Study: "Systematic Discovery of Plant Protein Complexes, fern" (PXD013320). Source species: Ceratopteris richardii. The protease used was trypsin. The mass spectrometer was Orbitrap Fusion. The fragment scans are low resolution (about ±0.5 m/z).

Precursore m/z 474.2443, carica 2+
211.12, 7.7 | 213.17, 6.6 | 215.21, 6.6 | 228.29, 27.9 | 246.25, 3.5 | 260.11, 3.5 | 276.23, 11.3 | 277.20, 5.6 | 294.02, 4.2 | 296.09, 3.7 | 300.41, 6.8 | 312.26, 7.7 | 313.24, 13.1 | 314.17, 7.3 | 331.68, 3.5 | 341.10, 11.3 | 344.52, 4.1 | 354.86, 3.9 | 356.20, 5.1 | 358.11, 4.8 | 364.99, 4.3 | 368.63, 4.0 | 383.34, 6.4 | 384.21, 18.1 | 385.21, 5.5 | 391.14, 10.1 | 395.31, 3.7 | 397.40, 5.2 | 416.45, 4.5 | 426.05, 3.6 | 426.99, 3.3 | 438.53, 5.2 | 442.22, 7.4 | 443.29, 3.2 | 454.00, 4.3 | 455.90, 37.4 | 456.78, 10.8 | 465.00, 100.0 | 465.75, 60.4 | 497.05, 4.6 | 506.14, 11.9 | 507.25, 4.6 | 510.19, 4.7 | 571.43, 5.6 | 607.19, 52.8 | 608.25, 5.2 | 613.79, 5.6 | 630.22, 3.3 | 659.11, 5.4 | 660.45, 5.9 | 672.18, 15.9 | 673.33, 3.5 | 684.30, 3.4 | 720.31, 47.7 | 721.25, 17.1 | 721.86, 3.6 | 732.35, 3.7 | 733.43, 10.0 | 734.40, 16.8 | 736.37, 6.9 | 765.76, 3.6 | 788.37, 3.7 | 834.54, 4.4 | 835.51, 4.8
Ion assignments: 211.12 -> b2-NH3, 276.23 -> y2, 313.24 -> a3, 341.10 -> b3, 391.14 -> y3, 442.22 -> b4, 465.00 -> precursor-H2O^2+, 506.14 -> y4, 507.25 -> y4 isotope, 607.19 -> y5, 608.25 -> y5 isotope, 672.18 -> b6, 673.33 -> b6 isotope, 720.31 -> y6, 721.25 -> y6 isotope
Leading candidate: LNITDDTR
Estimated probability: 0.99
Modifications: none
Chemical formula: C38H66N12O16
Calculated mass: 946.4720 Da
Error: +2.2 ppm
Matched intensity: 46%
Cleavages seen: 5 of 7
From protein: Phosphoglycerate kinase (KP509_10G038000, A0A8T2U0V9)
Position in protein: 130-137
Taxon: Ceratopteris richardii
Residues whose order the peaks leave open: L1-N2, T7-R8